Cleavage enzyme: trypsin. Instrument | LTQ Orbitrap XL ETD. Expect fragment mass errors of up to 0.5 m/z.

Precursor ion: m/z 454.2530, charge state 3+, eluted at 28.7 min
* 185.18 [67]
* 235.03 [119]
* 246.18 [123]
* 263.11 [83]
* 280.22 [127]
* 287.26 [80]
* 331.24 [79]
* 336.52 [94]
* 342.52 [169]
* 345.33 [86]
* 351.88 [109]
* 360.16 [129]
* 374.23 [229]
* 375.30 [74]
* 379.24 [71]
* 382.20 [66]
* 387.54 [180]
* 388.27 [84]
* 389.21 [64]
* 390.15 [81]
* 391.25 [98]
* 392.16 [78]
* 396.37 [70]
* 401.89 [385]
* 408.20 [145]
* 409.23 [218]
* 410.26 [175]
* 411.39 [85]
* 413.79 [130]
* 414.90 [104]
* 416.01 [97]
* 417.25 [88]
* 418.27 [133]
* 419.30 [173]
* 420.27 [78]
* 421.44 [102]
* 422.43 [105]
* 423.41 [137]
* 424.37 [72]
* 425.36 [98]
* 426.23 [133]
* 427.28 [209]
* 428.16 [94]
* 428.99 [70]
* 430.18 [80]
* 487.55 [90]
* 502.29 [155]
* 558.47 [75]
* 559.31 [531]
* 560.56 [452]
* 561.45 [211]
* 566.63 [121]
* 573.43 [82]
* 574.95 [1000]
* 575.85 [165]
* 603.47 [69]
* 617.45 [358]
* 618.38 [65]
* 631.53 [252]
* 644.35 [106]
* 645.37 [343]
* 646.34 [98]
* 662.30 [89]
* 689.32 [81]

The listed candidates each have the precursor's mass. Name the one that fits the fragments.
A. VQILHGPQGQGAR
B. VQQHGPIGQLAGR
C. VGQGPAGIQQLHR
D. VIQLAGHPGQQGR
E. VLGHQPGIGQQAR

Candidate E. Count of matched b and y ions: 3 for A, 3 for B, 4 for C, 6 for D and 14 for E.

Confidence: 99%
Marked peaks: y2 (246.18); y3 (374.23); y4 (502.29); y5 (559.31); y8^2+ (413.79); y11^2+ (574.95); y12^2+ (631.53); b7 (689.32); b7^2+ (345.33); b8^2+ (401.89); b9^2+ (430.18); b11^2+ (558.47); a2 (185.18); a4 (379.24); b9-H2O^2+ or y12^3+ (421.44); y3 isotope (375.30)